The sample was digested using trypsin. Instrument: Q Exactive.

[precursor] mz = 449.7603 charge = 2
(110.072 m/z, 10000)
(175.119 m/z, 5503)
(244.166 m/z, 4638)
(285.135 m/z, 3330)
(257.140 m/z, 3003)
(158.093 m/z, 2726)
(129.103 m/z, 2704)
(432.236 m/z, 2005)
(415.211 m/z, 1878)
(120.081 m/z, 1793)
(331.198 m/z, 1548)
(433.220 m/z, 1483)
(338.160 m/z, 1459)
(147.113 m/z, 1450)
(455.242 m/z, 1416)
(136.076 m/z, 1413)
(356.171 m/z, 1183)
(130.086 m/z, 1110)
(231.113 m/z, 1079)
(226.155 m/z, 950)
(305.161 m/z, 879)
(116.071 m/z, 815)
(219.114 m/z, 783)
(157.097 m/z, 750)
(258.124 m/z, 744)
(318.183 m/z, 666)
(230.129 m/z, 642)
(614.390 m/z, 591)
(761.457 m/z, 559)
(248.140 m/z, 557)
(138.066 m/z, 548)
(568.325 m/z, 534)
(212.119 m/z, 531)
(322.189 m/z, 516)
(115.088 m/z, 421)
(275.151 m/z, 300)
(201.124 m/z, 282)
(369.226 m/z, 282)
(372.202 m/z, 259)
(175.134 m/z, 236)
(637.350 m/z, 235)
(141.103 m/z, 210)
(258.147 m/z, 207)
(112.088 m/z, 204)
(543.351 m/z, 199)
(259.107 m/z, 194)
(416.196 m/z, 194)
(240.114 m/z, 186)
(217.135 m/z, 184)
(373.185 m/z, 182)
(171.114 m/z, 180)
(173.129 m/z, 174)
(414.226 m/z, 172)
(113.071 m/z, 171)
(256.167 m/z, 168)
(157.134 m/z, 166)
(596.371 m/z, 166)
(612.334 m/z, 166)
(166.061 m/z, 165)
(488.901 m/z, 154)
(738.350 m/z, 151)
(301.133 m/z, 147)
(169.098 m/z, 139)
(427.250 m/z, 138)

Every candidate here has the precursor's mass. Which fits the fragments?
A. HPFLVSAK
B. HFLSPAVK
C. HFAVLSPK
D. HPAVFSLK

HFAVLSPK, listed as C.

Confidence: 0.99
Annotation:
imm H	110.072
imm F	120.081
y1-H2O	129.103
y1-NH3	130.086
y1	147.113
internal AV	171.114
internal LS-CO	173.129
internal LS	201.124
internal FA	219.114
y2-H2O	226.155
y2	244.166
a2	257.140
b2	285.135
internal FAV	318.183
y3	331.198
b3-H2O	338.160
b3	356.171
b4	455.242
y5	543.351
b5	568.325
y6	614.390
b6-H2O	637.350
y7	761.457